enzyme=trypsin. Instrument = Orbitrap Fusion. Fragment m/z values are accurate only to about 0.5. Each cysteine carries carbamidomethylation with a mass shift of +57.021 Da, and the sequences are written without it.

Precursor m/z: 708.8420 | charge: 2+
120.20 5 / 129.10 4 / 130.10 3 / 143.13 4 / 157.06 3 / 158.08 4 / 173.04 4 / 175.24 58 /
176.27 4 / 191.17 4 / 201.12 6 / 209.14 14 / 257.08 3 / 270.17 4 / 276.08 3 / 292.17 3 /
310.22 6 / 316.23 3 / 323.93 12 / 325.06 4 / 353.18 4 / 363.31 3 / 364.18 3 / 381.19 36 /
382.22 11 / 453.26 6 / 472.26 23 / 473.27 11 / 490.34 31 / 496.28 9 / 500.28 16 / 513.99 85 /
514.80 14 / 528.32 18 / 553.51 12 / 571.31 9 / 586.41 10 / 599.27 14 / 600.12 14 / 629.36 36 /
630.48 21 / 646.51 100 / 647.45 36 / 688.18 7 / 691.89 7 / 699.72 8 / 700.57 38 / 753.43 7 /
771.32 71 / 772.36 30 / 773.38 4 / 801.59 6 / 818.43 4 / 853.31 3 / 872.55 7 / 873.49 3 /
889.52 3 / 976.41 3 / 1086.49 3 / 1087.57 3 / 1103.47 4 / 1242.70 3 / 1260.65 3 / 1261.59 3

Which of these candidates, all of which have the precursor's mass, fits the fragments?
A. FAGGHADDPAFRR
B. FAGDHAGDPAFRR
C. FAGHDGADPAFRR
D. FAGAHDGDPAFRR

Option B, FAGDHAGDPAFRR. b and y ions matched to peaks: 9 for A, 14 for B, 11 for C and 11 for D.

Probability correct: 99%
Annotated peaks:
m/z 175.24: y1
m/z 646.51: y5
m/z 381.19: y6²⁺
m/z 818.43: y7
m/z 889.52: y8
m/z 513.99: y9²⁺
m/z 276.08: b3
m/z 528.32: b5
m/z 599.27: b6
m/z 771.32: b8
m/z 1086.49: b11
m/z 1242.70: b12
m/z 158.08: y1-NH3
m/z 872.55: y8-NH3
m/z 201.12: b2-H2O
m/z 753.43: b8-H2O
m/z 191.17: a2
m/z 363.31: a4
m/z 500.28: a5
m/z 571.31: a6 or y10²⁺
m/z 699.72: precursor-H2O²⁺
m/z 647.45: y5 iso1
m/z 772.36: b8 iso1
m/z 873.49: y8-NH3 iso1